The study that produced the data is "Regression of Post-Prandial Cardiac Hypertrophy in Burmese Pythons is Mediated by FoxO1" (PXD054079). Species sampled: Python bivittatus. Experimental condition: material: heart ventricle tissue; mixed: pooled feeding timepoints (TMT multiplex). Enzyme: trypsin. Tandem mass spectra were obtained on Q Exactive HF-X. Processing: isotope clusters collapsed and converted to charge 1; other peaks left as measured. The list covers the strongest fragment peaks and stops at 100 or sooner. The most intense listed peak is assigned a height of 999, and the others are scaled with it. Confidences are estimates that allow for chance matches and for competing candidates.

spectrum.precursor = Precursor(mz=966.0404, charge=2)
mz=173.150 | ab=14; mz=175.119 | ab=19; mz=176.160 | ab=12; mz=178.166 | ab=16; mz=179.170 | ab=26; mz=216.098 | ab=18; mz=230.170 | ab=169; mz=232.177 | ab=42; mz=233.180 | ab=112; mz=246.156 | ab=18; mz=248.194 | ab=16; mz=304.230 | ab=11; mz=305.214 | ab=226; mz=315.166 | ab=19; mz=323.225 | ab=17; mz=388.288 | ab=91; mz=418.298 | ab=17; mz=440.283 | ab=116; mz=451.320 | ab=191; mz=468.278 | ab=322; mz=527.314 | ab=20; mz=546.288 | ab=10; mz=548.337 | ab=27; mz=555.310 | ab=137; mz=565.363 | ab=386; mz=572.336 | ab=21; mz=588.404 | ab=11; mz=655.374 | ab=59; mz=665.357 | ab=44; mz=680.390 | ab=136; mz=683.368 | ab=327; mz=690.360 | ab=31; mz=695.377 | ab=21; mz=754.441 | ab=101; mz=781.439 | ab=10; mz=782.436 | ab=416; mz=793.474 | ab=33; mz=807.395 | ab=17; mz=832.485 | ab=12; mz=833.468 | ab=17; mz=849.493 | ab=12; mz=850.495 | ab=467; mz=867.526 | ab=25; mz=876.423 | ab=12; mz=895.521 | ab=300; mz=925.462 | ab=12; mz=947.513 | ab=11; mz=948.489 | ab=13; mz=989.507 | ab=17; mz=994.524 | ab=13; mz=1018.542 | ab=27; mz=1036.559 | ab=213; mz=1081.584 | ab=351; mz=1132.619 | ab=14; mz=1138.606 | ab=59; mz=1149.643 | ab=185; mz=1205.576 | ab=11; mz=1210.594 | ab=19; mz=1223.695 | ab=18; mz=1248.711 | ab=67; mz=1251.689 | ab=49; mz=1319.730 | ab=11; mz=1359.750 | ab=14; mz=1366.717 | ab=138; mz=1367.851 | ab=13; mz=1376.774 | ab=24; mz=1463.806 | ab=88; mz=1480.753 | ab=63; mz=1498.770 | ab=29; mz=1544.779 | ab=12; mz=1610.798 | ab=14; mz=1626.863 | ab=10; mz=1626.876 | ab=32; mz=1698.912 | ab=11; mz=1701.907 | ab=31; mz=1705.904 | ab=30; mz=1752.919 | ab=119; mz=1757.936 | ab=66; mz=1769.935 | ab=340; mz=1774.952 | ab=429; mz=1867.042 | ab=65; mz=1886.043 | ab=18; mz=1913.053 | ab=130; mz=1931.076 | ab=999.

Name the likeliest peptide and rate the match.
[+304.2071]-YSQVLAN[+0.9840]GLDNK[+304.2071]
Match confidence: 0.99

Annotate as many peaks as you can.
int SQ at 216.10 | whole tag at 305.21 | int SQV at 315.17 | a1 at 440.28 | y1 at 451.32 | b1 at 468.28 | a2 at 527.31 | y2-NH3 at 548.34 | b2 at 555.31 | y2 at 565.36 | a3 at 655.37 | b3-H2O at 665.36 | y3 at 680.39 | b3 at 683.37 | a4 at 754.44 | b4 at 782.44 | y4 at 793.47 | y5-H2O at 832.49 | y5-NH3 at 833.47 | y5 at 850.50 | a5 at 867.53 | b5 at 895.52 | y6-H2O at 947.51 | y6-NH3 at 948.49 | y7-H2O at 1018.54 | y7 at 1036.56 | b7 at 1081.58 | y8-NH3 at 1132.62 | b8 at 1138.61 | y8 at 1149.64 | a9 at 1223.70 | y9 at 1248.71 | b9 at 1251.69 | y10-NH3 at 1359.75 | b10 at 1366.72 | y10 at 1376.77 | y11 at 1463.81 | b11 at 1480.75 | precursor at 1931.08

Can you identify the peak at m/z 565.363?
m/z 565.363 corresponds to y2, i.e. the last 2 residues (NK), charge 1+.

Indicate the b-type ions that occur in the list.
b1, b2, b3, b4, b5, b7, b8, b9, b10 and b11.

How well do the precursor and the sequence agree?
Expected m/z 966.0401; deviation +0.3 ppm.

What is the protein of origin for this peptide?
Small ribosomal subunit protein uS13 (RPS18, A0A9F2WL49), residues 131 to 142.